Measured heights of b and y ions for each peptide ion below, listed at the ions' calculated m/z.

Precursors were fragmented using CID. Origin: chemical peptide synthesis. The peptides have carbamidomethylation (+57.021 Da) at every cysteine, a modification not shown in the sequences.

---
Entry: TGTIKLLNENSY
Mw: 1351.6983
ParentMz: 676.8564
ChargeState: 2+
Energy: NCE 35
data:
  260.124: 2  # b3
  269.113: 9  # y2
  373.208: 7  # b4
  383.156: 7  # y3
  485.782: 1  # b9++
  501.303: 8  # b5
  512.199: 9  # y4
  542.803: 8  # b10++
  547.298: 3  # y9++
  586.320: 56  # b11++
  597.822: 6  # y10++
  614.387: 15  # b6
  626.242: 60  # y5
  727.471: 100  # b7
  739.326: 9  # y6
  841.514: 24  # b8
  852.410: 15  # y7
  970.557: 26  # b9
  980.505: 14  # y8
  1084.600: 20  # b10
  1093.589: 5  # y9
  1171.632: 6  # b11

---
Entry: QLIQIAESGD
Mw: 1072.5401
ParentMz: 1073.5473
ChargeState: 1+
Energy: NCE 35
data:
  355.234: 14  # b3
  478.178: 7  # y5
  483.293: 24  # b4
  591.262: 18  # y6
  596.377: 46  # b5
  667.414: 38  # b6
  719.321: 51  # y7
  796.456: 100  # b7
  832.405: 29  # y8
  883.488: 96  # b8
  940.510: 72  # b9

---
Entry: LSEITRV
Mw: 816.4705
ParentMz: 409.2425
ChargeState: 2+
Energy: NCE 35
data:
  118.086: 2  # y1
  201.123: 39  # b2
  274.187: 10  # y2
  309.184: 7  # y5++
  330.166: 15  # b3
  350.703: 31  # b6++
  352.701: 19  # y6++
  375.235: 39  # y3
  443.250: 14  # b4
  488.319: 40  # y4
  544.298: 3  # b5
  617.362: 100  # y5
  700.399: 15  # b6
  704.394: 22  # y6

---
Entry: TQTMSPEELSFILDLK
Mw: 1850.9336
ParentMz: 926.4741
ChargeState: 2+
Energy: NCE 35
data:
  331.161: 3  # b3
  375.224: 1  # y3
  462.202: 6  # b4
  474.792: 3  # y8++
  488.308: 4  # y4
  539.313: 3  # y9++
  549.234: 6  # b5
  601.392: 7  # y5
  603.834: 3  # y10++
  646.286: 3  # b6
  652.361: 3  # y11++
  695.877: 4  # y12++
  748.460: 12  # y6
  761.397: 6  # y13++
  811.921: 19  # y14++
  835.492: 19  # y7
  875.950: 13  # y15++
  904.372: 22  # b8
  948.576: 10  # y8
  1017.456: 4  # b9
  1077.619: 4  # y9
  1104.488: 6  # b10
  1206.662: 4  # y10
  1251.556: 3  # b11
  1303.714: 100  # y11
  1390.746: 55  # y12
  1477.724: 3  # b13
  1521.787: 13  # y13
  1592.751: 3  # b14
  1622.835: 26  # y14
  1705.835: 3  # b15

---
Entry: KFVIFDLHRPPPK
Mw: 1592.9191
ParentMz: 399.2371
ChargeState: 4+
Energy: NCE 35
data:
  147.113: 16  # y1
  219.639: 14  # y4++
  244.166: 8  # y2
  244.665: 3  # b4++
  276.171: 3  # b2
  282.177: 100  # y7+++
  297.690: 6  # y5++
  318.199: 1  # b5++
  320.519: 16  # y8+++
  341.218: 3  # y3
  366.219: 29  # y6++
  369.542: 27  # y9+++
  375.239: 20  # b3
  386.226: 6  # b9+++
  407.236: 5  # y10+++
  418.577: 2  # b10+++
  422.761: 30  # y7++
  438.271: 14  # y4
  440.259: 7  # y11+++
  450.928: 3  # b11+++
  480.275: 52  # y8++
  483.278: 6  # b12+++
  488.323: 30  # b4
  489.282: 55  # y12+++
  500.784: 1  # b8++
  553.809: 74  # y9++
  578.835: 3  # b9++
  594.372: 2  # y5
  610.351: 25  # y10++
  635.392: 2  # b5
  659.885: 3  # y11++
  733.419: 12  # y12++
  750.419: 15  # b6